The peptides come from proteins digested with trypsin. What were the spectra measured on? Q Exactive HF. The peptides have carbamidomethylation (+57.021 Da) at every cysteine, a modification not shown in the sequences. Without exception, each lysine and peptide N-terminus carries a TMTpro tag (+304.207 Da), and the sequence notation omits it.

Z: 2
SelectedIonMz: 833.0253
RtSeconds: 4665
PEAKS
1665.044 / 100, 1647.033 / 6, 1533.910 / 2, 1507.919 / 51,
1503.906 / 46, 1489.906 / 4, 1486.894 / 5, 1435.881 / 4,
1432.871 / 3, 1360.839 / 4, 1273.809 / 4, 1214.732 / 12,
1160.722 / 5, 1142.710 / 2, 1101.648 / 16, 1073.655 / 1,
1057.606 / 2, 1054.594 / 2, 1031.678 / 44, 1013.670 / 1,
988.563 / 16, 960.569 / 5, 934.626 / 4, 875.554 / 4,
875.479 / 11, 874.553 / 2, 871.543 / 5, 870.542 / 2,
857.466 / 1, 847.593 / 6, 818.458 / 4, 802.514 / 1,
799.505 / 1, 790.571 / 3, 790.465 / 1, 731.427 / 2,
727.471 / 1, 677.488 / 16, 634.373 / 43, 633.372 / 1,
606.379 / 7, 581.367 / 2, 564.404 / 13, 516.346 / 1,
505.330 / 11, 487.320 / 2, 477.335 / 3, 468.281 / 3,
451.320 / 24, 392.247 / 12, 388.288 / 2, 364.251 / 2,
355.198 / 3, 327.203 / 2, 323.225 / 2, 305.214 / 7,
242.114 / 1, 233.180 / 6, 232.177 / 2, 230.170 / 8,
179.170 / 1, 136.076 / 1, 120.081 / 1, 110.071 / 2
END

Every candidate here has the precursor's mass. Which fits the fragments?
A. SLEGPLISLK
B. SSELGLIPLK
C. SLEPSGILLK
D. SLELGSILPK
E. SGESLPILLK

Option C.

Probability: 99%
Peak annotations: y1 at 451.320 | y2 at 564.404 | y3 at 677.488 | y4 at 790.571 | y5 at 847.593 | y6 at 934.626 | y7 at 1031.678 | y7^2+ at 516.346 | y8 at 1160.722 | y9 at 1273.809 | b1 at 392.247 | b2 at 505.330 | b3 at 634.373 | b4 at 731.427 | b5 at 818.458 | b6 at 875.479 | b7 at 988.563 | b8 at 1101.648 | b9 at 1214.732 | y7-H2O at 1013.670 | y8-H2O at 1142.710 | b2-H2O at 487.320 | b6-H2O at 857.466 | a1 at 364.251 | a2 at 477.335 | a3 at 606.379 | a5 at 790.465 | a7 at 960.569 | a8 at 1073.655 | parent at 1665.044 | int(PSG) at 242.114 | int(PSGI) at 355.198 | int(PSGIL) at 468.281 | int(PSGILL) at 581.367 | cleaved tag at 305.214